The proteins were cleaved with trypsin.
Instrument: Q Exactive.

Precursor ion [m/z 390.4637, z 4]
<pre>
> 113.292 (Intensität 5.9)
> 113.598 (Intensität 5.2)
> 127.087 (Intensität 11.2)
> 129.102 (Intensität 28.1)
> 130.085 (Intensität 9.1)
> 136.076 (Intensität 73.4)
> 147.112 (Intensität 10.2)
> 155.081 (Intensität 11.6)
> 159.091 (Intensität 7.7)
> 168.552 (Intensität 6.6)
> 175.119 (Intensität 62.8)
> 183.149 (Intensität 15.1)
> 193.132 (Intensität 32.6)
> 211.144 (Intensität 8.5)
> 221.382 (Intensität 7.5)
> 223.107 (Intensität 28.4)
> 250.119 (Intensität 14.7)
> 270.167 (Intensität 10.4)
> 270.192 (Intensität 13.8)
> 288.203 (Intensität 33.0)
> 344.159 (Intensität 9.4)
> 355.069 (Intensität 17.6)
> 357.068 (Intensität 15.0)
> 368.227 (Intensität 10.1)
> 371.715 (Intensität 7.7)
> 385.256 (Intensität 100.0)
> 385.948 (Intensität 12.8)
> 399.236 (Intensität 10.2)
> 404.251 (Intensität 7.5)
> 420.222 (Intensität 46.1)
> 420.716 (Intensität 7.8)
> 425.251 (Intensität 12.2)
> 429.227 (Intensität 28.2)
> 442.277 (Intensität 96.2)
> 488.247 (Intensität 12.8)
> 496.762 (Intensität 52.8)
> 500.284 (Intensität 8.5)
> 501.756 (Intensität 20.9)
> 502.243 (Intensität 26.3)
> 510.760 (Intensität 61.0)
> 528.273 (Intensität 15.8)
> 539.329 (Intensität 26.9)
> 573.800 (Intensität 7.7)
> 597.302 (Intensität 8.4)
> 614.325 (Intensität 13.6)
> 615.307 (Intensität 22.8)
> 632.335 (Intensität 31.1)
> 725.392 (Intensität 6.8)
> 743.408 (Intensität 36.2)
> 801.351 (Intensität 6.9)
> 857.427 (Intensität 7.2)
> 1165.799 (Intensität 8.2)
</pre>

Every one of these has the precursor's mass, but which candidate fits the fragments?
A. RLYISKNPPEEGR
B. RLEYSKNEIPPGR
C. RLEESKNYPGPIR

Option C, RLEESKNYPGPIR. Matching b and y ions: 2 for A, 6 for B and 14 for C.

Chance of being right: 99%
What each peak is: 127.087 b2-NH3++, 136.076 imm(Y), 155.081 PG internal, 175.119 y1+, 183.149 PI-CO internal, 193.132 y3++, 211.144 PI internal, 270.167 y5++, 270.192 b2+, 288.203 y2+, 368.227 y3-NH3+, 385.256 y3+, 399.236 b3+, 420.222 b7-H2O++, 420.716 b7-NH3++, 425.251 y4-NH3+, 429.227 b7++, 442.277 y4+, 500.284 a4+, 501.756 b8-H2O++, 502.243 b8-NH3++, 510.760 b8++, 528.273 b4+, 539.329 y5+, 597.302 b5-H2O+, 615.307 b5+, 725.392 b6-H2O+, 743.408 b6+